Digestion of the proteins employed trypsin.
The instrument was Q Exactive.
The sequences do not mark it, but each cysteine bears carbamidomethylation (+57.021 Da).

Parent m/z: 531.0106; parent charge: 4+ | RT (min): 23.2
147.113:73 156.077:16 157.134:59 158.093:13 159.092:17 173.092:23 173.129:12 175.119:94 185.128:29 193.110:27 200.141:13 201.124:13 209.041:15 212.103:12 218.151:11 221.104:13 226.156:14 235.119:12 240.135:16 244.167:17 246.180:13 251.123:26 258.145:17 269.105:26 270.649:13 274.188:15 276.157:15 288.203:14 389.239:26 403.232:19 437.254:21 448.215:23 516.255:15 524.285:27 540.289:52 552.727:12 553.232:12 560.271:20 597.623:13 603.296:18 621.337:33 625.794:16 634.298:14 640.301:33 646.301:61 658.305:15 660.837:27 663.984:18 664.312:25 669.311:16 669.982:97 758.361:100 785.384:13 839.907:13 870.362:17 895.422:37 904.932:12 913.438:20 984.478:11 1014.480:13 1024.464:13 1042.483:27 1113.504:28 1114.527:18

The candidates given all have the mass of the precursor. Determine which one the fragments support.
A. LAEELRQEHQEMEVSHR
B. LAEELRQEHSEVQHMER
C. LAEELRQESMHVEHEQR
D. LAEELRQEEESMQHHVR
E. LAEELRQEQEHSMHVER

Final answer: E, LAEELRQEQEHSMHVER.

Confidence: 99%
Marked peaks: a2 at 157.134, y1-NH3 at 158.093, y1 at 175.119, b2 at 185.128, internal-MH at 269.105, y4++ at 270.649, y3 at 403.232, y7++ at 448.215, y4 at 540.289, y13+++ at 560.271, y14+++ at 603.296, y15+++ at 646.301, y16+++ at 669.982, y6 at 758.361, y13++ at 839.907, y7 at 895.422, y8 at 1024.464